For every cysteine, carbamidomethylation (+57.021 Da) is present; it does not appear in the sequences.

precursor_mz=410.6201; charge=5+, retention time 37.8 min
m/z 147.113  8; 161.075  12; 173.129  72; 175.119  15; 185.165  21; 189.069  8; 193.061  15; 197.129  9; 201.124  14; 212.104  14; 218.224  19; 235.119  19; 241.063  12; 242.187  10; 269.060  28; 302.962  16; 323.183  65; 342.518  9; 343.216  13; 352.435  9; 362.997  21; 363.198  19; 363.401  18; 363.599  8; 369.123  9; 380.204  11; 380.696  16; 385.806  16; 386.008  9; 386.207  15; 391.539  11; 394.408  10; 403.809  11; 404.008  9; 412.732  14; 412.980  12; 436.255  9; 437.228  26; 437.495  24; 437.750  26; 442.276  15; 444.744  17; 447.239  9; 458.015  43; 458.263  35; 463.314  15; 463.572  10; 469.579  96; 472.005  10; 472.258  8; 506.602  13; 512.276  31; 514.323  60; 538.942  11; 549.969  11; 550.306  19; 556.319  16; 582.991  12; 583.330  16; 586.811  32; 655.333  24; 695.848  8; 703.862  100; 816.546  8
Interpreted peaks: 703.86 (y(10)^2) | 469.58 (y(10)^3) | 323.18 (y(4)^2) | 586.81 (y(8)^2) | 512.28 (y(11)^3) | 437.23 (y(9)^3) | 655.33 (y(9)^2) | 550.31 (y(12)^3 M+1) | 444.74 (y(6)^2) | 380.70 (y(5)^2) | 583.33 (y(13)^3 M+1) | 175.12 (y(1)) | 582.99 (y(13)^3) | 549.97 (y(12)^3) | 391.54 (y(8)^3) | 342.52 (y(7)^3)
Matches:
  NGMVLKPHFHKDWQRR	near certain
Mods: none | Formula: C92H141N31O21S | Monoisotopic mass: 2048.0639 Da | Error: +0.1 ppm | Bonds covered: 11 of 15 | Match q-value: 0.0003 | Neutral mass: 2048.064 Da

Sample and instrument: The sample was prepared from Homo sapiens. Digestion was done with trypsin. Instrument and fragmentation method: Q Exactive HF, HCD.